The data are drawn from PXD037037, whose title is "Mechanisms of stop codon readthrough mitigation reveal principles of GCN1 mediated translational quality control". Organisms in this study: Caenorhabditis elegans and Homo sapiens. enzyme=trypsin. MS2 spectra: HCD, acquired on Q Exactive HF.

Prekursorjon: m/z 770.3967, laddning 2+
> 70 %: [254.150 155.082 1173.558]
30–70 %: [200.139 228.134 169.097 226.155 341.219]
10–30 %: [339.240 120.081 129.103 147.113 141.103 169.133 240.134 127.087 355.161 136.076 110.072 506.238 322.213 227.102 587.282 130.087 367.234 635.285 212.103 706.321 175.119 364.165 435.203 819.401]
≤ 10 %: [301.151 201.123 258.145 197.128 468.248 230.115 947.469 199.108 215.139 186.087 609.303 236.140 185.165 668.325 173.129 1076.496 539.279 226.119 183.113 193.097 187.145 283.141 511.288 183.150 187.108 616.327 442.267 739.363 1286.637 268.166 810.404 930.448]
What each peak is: y1 +K 147.113 | y3 +GC(cam) 364.165 | y4 +A 435.203 | y5 +A 506.238 | y6 +E 635.285 | y7 +A 706.321 | y8 +L 819.401 | y9 +Q 947.469 | y10 +E 1076.496 | y11 +P 1173.558 | y11^2 587.282 | y12 +L 1286.637 | b2 +GP 155.082 | b3 +V 254.150 | b4 +L 367.234 | y1-18 129.103 | y1-17 130.087 | y9-17 930.448 | b3-18 236.140 | a2 127.087 | a3 226.155 | a4 339.240 | PV-28 internal 169.133 | PV internal 197.128 | PE-28 internal 199.108 | PE internal 227.102 | PEQ internal 355.161 | LPEQ internal 468.248 | PEQLA internal 539.279 | PEQLAE internal 668.325
Best candidate: GPVLPEQLAEAAGC(cam)K
Match probability: 99%
PTMs: carbamidomethylation on C14
Formula: C66H110N18O22S
Matched intensity: 58%
Cleavages seen: 12 of 14
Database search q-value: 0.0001
Protein's organism: Caenorhabditis elegans
Stretches of unproven order: G1-P2, G13-C14